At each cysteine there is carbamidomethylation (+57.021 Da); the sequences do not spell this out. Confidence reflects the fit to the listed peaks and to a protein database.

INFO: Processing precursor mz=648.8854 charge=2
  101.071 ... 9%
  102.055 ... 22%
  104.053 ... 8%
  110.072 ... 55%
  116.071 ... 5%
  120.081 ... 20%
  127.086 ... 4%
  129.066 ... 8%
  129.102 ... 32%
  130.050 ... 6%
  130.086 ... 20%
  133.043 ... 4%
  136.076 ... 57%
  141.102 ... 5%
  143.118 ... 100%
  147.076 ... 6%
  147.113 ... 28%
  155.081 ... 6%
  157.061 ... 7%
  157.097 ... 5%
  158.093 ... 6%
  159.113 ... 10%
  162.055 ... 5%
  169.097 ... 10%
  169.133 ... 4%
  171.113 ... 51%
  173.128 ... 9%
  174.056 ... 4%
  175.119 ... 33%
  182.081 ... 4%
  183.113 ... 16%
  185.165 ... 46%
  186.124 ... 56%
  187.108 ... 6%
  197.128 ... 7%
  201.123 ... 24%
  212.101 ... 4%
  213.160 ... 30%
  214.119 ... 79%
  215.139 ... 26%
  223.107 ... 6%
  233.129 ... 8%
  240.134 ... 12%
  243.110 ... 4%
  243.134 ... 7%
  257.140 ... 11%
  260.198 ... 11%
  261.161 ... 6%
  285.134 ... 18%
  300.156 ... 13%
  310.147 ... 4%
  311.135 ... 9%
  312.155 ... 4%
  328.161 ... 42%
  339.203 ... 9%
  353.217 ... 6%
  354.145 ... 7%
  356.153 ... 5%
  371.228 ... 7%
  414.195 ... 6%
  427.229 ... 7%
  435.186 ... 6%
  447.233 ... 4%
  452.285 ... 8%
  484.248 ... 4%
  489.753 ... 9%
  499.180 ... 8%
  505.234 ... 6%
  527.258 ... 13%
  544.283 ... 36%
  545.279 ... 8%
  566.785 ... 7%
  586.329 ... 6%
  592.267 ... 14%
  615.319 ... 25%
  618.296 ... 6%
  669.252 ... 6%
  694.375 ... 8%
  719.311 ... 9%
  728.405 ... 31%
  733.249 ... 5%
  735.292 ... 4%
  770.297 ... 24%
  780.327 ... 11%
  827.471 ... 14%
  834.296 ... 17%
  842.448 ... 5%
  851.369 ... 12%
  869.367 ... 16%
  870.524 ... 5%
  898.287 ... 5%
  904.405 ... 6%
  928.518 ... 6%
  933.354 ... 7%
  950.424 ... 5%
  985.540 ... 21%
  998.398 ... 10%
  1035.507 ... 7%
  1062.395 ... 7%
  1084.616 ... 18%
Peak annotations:
y1	175.119
y4	447.233
y5	544.283
y6	615.319
y7	728.405
y8	827.471
y9	928.518
y10	985.540
y11	1084.616
b2	213.160
y1-NH3	158.093
y5-NH3	527.258
b5-H2O	452.285
a2	185.165
internal LAPG	339.203
internal GTVL	371.228
imm. Q	101.071
Shortlist:
  IVVGTVLAPGSQR | 70%
  IVVGTVIAPGSQR | 25%

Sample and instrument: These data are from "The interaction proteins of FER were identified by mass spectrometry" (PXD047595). The biological source of the sample is Arabidopsis thaliana. Protease: trypsin. The instrument in this experiment was Q Exactive Plus; ions were fragmented by HCD.